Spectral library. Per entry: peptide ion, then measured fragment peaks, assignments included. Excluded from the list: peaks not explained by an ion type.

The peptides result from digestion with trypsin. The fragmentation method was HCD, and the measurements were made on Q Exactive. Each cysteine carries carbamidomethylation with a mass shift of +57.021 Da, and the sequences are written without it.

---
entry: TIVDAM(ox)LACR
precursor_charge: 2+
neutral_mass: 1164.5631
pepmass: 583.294
mz: [133.043, 158.093, 175.119, 187.144, 197.129, 215.139, 286.141, 332.164, 335.152, 369.176, 406.188, 519.270, 666.308, 673.342, 737.346, 788.374, 852.370, 887.445, 951.440]
intensity: [0.05, 0.04, 0.22, 1.00, 0.07, 0.40, 0.03, 0.03, 0.05, 0.03, 0.07, 0.07, 0.05, 0.06, 0.11, 0.17, 0.19, 0.23, 0.30]
ann: ["Imm-C(cam)", "y1-NH3", "y1", "a2", "b2-H2O", "b2", "internal VDA", "internal AM(ox)L", "y2", "y6++", "y3", "y4", "y5", "y6-CH4SO", "y6", "y7-CH4SO", "y7", "y8-CH4SO", "y8"]
Reliability: 99%

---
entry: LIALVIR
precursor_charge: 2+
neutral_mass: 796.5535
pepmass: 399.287
mz: [112.087, 158.093, 175.120, 199.181, 227.176, 271.177, 284.197, 288.205, 298.213, 387.273, 500.358, 571.394, 684.476]
intensity: [0.04, 0.06, 0.34, 0.82, 0.18, 0.09, 0.05, 0.14, 0.05, 0.05, 0.15, 1.00, 0.10]
ann: ["Imm-R-NH3", "y1-NH3", "y1", "a2", "b2", "y2-NH3", "internal ALV", "y2", "b3", "y3", "y4", "y5", "y6"]
Reliability: 99%